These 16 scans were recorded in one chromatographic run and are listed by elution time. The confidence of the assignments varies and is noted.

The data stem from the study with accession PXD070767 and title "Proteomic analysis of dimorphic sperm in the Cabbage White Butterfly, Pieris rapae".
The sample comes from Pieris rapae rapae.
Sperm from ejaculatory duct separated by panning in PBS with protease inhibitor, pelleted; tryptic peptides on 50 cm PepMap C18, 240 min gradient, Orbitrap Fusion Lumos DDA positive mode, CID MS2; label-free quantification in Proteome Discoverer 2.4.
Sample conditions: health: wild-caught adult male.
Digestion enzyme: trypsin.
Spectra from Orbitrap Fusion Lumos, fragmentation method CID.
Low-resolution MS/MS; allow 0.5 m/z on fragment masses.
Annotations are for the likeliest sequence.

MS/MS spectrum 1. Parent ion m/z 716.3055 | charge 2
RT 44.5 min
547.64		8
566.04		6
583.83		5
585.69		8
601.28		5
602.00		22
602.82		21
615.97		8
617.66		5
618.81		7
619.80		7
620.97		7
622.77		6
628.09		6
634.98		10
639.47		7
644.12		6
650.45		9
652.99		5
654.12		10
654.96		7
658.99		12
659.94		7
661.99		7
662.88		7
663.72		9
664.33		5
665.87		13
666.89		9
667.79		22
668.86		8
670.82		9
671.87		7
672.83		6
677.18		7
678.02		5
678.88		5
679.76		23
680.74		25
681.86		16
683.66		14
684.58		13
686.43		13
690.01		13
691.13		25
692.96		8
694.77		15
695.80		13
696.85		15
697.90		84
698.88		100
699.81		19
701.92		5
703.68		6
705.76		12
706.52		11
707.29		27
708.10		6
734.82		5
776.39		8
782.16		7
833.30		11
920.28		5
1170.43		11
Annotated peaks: y7 at 776.39; y8 at 833.30; y9 at 920.28; y11 at 1170.43; parent-H2O²⁺ at 707.29
Best candidate: [+57.0215]-GFSYSGC[+57.0215]GGNVNR
Probability correct: 0.35
Lower-ranked matches: none found

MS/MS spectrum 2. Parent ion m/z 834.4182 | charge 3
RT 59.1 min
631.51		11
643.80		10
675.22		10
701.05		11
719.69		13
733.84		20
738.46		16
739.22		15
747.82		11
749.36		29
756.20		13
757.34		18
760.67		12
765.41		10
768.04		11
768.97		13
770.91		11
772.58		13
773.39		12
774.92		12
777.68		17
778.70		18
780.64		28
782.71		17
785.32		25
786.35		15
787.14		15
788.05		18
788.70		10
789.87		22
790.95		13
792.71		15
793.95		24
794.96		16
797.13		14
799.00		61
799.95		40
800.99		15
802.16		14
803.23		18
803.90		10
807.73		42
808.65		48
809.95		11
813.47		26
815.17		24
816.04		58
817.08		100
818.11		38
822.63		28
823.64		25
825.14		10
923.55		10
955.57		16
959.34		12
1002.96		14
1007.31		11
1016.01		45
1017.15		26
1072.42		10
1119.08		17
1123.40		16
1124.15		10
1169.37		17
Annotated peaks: y17²⁺ at 1016.01; y19²⁺ at 1123.40
Best candidate: QQTINNQYYYQPLRN[+0.9840]GATVTK
Probability correct: 0.40
Lower-ranked matches: none found

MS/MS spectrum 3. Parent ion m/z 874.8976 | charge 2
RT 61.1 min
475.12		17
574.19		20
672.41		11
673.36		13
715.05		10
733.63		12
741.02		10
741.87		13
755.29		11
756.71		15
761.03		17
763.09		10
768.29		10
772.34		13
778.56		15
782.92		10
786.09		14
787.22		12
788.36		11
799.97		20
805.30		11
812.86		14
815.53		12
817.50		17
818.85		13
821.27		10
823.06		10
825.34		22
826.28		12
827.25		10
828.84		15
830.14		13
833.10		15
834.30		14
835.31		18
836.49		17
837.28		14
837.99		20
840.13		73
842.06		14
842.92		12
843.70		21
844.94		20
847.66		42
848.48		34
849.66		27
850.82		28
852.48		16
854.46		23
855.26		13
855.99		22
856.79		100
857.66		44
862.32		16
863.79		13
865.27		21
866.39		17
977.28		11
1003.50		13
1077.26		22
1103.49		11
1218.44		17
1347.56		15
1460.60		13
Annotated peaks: y3 at 475.12; y4 at 574.19; y5 at 673.36; y6 at 772.34; y9 at 1103.49; y10 at 1218.44; y11 at 1347.56; y12 at 1460.60; b7 at 862.32; b8 at 977.28; y6-NH3 at 755.29
Best candidate: [+57.0215]-C[+57.0215]ALEDTDDVVVHYR
Probability correct: 0.40
Lower-ranked matches: none found

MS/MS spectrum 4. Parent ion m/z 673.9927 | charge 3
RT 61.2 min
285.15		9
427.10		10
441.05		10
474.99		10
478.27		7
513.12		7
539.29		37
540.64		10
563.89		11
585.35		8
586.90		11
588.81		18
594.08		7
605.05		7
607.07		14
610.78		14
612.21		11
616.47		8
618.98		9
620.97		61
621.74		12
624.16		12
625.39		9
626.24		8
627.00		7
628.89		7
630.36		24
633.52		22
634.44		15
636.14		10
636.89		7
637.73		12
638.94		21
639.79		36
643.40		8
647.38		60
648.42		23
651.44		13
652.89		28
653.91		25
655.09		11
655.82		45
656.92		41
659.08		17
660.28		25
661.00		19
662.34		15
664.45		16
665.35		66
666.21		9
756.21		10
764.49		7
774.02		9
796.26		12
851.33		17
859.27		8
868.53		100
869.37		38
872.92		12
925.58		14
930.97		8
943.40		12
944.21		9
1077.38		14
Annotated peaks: y5 at 665.35; y6 at 764.49; y7 at 851.33; y9 at 1077.38; y9²⁺ at 539.29; y14²⁺ at 868.53; b2 at 285.15; b6 at 796.26; b7 at 943.40; b9²⁺ at 585.35; b10²⁺ at 628.89; y15²⁺ or b7-H2O at 925.58; y5 iso1 at 666.21; b7 iso1 at 944.21
Best candidate: [+57.0215]-INPREEFPESVEYEPK
Probability correct: 0.35
Lower-ranked matches: none found

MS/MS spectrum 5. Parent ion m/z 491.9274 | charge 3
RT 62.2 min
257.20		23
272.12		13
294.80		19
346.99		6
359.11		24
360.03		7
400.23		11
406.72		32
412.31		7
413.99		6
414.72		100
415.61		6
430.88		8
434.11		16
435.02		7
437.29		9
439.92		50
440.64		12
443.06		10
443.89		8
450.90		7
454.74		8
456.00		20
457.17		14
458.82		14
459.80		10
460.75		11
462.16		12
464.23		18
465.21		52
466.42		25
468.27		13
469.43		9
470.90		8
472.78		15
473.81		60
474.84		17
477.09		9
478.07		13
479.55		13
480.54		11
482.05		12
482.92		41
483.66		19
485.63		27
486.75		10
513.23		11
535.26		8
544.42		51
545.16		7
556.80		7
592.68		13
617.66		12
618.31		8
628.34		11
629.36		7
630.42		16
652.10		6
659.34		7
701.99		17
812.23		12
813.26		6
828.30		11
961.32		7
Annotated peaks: -
Best candidate: unidentified

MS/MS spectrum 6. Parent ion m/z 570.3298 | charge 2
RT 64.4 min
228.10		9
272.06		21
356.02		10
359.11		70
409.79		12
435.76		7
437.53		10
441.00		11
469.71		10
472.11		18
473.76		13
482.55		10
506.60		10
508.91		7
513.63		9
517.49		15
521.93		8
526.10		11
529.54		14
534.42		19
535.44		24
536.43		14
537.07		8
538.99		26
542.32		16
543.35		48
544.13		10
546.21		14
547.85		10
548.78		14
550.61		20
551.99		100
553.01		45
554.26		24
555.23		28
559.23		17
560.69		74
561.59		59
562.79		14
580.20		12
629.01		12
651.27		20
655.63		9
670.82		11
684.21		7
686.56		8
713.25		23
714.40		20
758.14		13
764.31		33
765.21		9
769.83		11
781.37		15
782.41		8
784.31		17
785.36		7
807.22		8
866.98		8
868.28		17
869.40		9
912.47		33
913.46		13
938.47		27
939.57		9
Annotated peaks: y2 at 272.06; y3 at 359.11; y4 at 472.11; y5 at 543.35; y7 at 713.25; y8 at 784.31; y10 at 912.47; b2 at 228.10; b4 at 356.02; b9 at 781.37; b10 at 868.28; b9 iso1 at 782.41; y8 iso1 at 785.36; b10 iso1 at 869.40; y10 iso1 at 913.46
Best candidate: [+57.0215]-GLGAAGLALSPR
Probability correct: 0.75
Lower-ranked matches: none found

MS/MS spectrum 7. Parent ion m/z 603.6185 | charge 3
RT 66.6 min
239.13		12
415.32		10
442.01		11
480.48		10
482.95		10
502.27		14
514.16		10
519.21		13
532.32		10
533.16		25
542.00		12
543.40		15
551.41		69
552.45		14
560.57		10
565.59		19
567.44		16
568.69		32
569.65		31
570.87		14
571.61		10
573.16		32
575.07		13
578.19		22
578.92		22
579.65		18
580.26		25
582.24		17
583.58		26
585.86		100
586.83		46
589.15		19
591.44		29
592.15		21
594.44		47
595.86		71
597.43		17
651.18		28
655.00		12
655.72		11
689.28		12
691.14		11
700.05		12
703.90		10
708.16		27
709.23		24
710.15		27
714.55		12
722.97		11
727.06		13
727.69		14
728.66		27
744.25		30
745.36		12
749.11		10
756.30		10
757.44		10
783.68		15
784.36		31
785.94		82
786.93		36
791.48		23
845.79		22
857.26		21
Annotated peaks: y6 at 744.25; y7 at 857.26; y9²⁺ at 551.41; y10²⁺ at 579.65; y13²⁺ at 785.94; b2 at 239.13; b4 at 514.16; b5 at 651.18; b6 at 708.16; b9²⁺ at 533.16; b6-NH3 at 691.14; y6 iso1 at 745.36
Best candidate: THN[+0.9840]C[+57.0215]HGPFLYTSVFK
Probability correct: 0.98
Lower-ranked matches: none found
Formula: C83H117N21O23S | Monoisotopic mass: 1807.8352 Da | Backbone bonds with an ion: 6 of 14

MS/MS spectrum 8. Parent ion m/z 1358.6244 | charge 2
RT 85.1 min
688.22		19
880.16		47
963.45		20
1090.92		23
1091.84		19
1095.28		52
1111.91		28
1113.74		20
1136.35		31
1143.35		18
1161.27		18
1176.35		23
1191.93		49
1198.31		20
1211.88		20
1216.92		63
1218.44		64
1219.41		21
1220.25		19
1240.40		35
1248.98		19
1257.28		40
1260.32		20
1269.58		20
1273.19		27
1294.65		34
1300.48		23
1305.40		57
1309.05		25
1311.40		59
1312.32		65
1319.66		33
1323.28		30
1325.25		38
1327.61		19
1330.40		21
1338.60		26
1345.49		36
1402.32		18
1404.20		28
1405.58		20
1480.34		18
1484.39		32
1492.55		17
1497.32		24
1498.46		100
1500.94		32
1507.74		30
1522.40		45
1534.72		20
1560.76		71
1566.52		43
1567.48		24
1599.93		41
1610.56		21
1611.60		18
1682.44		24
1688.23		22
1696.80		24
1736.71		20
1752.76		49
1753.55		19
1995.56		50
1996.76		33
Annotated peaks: y8 at 880.16; y10 at 1095.28; y12 at 1311.40; y13 at 1497.32; y14 at 1610.56; y16 at 1752.76; y19 at 1995.56; b9 at 963.45; b12 at 1218.44; b12 iso1 at 1219.41; y14 iso1 at 1611.60
Best candidate: YSDQILGGEAALWSEQSDSSTLDSR isolated at M+1
Probability correct: 0.85
Lower-ranked matches: none found
Formula: C114H175N31O46 | Monoisotopic mass: 2714.2307 Da | Backbone bonds with an ion: 7 of 24

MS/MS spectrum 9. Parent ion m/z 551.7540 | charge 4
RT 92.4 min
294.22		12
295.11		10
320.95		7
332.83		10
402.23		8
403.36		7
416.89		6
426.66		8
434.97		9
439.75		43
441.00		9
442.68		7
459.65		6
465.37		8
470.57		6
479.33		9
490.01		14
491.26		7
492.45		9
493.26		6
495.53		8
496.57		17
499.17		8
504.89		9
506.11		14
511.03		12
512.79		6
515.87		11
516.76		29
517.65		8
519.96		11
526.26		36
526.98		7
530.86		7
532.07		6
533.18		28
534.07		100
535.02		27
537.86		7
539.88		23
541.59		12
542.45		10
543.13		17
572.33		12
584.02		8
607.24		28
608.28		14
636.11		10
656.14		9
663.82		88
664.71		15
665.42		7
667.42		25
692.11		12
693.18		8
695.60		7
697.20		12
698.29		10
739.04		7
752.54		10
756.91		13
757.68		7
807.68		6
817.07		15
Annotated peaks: y2 at 294.22; y4 at 572.33; y7²⁺ at 465.37; y8²⁺ at 534.07; y9²⁺ at 607.24; y10²⁺ at 663.82; y11²⁺ at 756.91; b6²⁺ at 439.75; b11²⁺ at 752.54; b12²⁺ at 817.07
Best candidate: [+57.0215]-FKDDEWLFHDLEYDFK
Probability correct: 0.85
Lower-ranked matches: none found
Formula: C105H138N22O31 | Monoisotopic mass: 2202.9898 Da | Backbone bonds with an ion: 8 of 15

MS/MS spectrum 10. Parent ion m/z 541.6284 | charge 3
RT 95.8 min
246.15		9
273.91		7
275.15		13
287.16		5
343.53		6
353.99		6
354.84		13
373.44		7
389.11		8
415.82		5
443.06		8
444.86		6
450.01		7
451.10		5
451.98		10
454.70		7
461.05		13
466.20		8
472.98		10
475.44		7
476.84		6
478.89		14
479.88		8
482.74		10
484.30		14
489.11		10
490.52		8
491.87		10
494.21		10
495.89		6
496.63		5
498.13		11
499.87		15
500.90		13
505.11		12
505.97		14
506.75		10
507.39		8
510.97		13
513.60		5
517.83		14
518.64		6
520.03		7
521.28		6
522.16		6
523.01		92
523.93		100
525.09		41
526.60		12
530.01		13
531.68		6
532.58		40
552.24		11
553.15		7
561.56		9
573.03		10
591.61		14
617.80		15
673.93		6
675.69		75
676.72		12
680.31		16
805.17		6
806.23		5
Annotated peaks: y4 at 552.24; y5 at 680.31; y8²⁺ at 517.83; y9²⁺ at 561.56; y11²⁺ at 675.69; b7²⁺ at 415.82; a2 at 246.15; b3 or y3 at 389.11; b10²⁺ or y10²⁺ at 617.80
Best candidate: [+57.0215]-SEDLSKLIQYLTR
Probability correct: 0.50
Lower-ranked matches: none found

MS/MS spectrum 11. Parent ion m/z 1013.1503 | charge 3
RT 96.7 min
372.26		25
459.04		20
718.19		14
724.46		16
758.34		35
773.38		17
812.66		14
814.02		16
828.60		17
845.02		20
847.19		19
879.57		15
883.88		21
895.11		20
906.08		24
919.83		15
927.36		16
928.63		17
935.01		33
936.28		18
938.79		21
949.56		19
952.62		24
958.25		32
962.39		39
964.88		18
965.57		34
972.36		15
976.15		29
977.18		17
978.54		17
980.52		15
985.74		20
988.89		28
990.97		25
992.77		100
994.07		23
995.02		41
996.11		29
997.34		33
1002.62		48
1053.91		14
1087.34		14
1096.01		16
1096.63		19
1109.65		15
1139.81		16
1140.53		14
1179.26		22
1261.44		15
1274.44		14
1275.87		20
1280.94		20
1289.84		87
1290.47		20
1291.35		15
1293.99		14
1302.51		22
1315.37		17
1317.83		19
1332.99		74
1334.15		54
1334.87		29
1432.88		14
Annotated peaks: y3 at 372.26; y7 at 758.34; y18²⁺ at 997.34; b16²⁺ at 965.57; b18²⁺ at 1096.63; b22²⁺ at 1289.84; b23²⁺ at 1332.99
Best candidate: FKISEYDC[+57.0215]IETEVLDSVYSGELSPQK isolated at M+1
Probability correct: 0.55
Lower-ranked matches: none found

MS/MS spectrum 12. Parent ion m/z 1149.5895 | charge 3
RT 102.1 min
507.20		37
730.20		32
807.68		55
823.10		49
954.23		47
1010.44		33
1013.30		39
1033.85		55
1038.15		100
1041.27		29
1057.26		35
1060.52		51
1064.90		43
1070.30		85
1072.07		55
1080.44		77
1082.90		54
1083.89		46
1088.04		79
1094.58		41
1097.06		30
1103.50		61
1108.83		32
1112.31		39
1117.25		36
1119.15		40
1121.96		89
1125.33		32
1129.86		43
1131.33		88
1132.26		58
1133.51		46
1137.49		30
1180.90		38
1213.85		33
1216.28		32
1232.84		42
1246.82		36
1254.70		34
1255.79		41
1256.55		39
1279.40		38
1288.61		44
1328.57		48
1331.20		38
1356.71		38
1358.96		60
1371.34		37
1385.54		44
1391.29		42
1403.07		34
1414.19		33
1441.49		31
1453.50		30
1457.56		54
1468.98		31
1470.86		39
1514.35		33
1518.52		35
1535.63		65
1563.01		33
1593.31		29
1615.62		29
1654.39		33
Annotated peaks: y4 at 507.20; y9 at 1080.44; y11 at 1254.70; y14 at 1615.62; b16²⁺ at 823.10; b21²⁺ at 1097.06; b27²⁺ at 1414.19
Best candidate: GKEEAPPPEPVIQSGQSVLFTSSAEFLIQTMK isolated at M+1
Probability correct: 0.45
Lower-ranked matches: GKEEAPPPEPVIQSGQ[+0.9840]SVLFTSSAEFLIQTMK (0.15)

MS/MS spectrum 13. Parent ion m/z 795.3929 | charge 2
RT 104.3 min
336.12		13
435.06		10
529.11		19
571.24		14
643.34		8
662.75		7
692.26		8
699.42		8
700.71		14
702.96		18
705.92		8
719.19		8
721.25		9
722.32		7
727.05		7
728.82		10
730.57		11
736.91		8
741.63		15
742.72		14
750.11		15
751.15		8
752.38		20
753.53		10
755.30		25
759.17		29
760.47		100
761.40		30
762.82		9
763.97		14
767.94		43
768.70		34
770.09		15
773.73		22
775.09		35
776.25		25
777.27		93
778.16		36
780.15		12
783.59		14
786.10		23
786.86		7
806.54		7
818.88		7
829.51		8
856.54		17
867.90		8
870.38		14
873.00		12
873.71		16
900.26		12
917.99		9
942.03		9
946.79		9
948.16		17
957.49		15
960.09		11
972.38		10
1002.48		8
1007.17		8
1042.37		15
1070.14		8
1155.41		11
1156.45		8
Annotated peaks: y4 at 571.24; y6 at 755.30; y7 at 870.38; y9 at 1042.37; y10 at 1155.41; b2 at 336.12; b3 at 435.06; b8 at 948.16; y10 iso1 at 1156.45
Best candidate: [+57.0215]-DYVLATDLANYFK
Probability correct: 0.40
Lower-ranked matches: none found

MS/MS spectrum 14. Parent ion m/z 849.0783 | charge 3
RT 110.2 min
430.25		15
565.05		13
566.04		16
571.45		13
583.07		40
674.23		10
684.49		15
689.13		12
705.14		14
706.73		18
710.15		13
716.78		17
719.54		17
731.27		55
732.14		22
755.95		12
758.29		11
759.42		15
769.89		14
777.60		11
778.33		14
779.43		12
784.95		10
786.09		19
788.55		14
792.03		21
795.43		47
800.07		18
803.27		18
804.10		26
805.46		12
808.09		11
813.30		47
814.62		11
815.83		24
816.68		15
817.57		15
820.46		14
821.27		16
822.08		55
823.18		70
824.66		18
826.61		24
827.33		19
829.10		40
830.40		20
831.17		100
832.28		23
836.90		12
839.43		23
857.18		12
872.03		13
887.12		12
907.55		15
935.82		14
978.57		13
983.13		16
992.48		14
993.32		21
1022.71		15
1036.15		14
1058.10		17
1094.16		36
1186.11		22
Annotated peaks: y4 at 430.25; y6 at 674.23; y7 at 731.27; b15²⁺ at 822.08; b16²⁺ at 872.03; b17²⁺ at 907.55; b18²⁺ at 935.82; b19²⁺ at 992.48; b20²⁺ at 1058.10; b15-H2O²⁺ at 813.30; y7 iso1 at 732.14
Best candidate: YC[+57.0215]TFNDDIQGTASVAVAGLMAAIR isolated at M+1
Probability correct: 0.80
Lower-ranked matches: none found

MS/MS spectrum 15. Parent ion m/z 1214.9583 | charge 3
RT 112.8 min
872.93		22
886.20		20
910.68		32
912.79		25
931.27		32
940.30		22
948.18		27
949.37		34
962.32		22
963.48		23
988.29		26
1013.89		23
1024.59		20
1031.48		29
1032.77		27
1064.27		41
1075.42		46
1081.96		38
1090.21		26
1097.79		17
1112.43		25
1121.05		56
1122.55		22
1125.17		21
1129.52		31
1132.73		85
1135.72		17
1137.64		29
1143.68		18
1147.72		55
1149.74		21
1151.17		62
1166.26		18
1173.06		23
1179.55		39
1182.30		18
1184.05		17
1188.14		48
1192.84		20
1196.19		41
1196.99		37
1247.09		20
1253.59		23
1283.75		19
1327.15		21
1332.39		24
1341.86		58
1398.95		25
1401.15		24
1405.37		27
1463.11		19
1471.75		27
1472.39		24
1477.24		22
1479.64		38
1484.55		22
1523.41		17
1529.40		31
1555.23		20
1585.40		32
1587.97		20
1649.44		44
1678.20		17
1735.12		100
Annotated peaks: y8 at 962.32; y9 at 1075.42; y13 at 1479.64; y22²⁺ at 1192.84; y28³⁺ at 1032.77; b17²⁺ at 931.27; b18²⁺ at 988.29; b20²⁺ at 1081.96; b27²⁺ at 1471.75; b29²⁺ at 1585.40; b30²⁺ at 1649.44; b31²⁺ at 1678.20; b9-NH3 at 1031.48
Best candidate: C[+57.0215]GTEVYKLPPLTAASC[+57.0215]IITSGSFILDFNIQGIR isolated at M+1
Probability correct: 0.30
Lower-ranked matches: none found

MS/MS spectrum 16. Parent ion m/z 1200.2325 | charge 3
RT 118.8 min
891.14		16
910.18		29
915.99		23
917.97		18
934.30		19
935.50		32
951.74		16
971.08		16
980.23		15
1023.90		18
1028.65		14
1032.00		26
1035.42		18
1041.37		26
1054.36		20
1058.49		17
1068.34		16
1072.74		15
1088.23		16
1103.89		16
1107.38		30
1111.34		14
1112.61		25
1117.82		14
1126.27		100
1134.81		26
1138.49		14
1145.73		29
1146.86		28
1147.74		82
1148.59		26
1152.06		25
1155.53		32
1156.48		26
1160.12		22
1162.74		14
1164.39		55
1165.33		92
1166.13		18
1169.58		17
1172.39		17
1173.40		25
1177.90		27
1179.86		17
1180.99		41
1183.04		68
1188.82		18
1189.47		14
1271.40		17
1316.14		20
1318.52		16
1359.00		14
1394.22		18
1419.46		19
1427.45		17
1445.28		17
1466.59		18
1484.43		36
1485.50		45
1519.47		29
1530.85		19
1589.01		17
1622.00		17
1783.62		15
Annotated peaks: -
Best candidate: no confident match